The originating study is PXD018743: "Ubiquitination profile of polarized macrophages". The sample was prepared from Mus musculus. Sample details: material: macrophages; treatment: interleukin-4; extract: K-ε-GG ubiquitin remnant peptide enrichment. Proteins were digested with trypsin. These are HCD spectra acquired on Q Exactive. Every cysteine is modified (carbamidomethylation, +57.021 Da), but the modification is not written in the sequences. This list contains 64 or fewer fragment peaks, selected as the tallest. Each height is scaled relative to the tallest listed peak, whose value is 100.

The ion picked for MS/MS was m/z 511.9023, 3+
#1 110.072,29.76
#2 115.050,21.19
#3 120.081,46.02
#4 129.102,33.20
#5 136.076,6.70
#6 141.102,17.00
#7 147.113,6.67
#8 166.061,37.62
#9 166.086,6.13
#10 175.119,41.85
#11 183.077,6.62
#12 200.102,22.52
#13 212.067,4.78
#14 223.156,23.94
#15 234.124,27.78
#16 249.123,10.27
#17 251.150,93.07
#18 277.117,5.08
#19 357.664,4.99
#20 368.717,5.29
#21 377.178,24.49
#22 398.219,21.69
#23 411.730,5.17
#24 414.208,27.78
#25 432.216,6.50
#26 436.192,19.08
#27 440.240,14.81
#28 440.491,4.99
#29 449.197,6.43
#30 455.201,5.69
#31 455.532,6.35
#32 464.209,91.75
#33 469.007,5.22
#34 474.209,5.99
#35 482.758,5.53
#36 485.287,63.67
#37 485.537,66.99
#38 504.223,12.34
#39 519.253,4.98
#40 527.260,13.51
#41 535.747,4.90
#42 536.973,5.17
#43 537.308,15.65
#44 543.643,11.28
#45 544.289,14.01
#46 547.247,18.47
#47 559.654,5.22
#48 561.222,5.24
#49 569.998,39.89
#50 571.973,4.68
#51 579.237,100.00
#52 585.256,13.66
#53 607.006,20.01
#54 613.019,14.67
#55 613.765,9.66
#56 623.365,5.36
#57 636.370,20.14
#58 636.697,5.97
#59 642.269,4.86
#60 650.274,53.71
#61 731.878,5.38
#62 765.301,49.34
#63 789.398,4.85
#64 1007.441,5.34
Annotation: 175.119 is y1 +R, 377.178 is y3 +SD, 464.209 is y4 +S, 579.237 is y5 +D, 650.274 is y6 +A, 765.301 is y7 +D, 1007.441 is y8 +K(gg), 504.223 is y8^2, 474.209 is y11^3 +HFE, 251.150 is b2 +LH, 398.219 is b3 +F, 527.260 is b4 +E, 535.747 is b8^2, 561.222 is y5-H2O, 223.156 is a2, 249.123 is internal FE-CO, 277.117 is internal FE, 519.253 is internal FEK(gg), 110.072 is imm H, 120.081 is imm F
Putative peptide: LHFEK(gg)DADSSDR [secure]
Chemical formula: C63H96N20O25; Calculated monoisotopic mass: 1532.6855 Da; Mass error: -0.3 ppm; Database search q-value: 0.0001; Source protein: Abasic site processing protein HMCES (Hmces, Q8R1M0)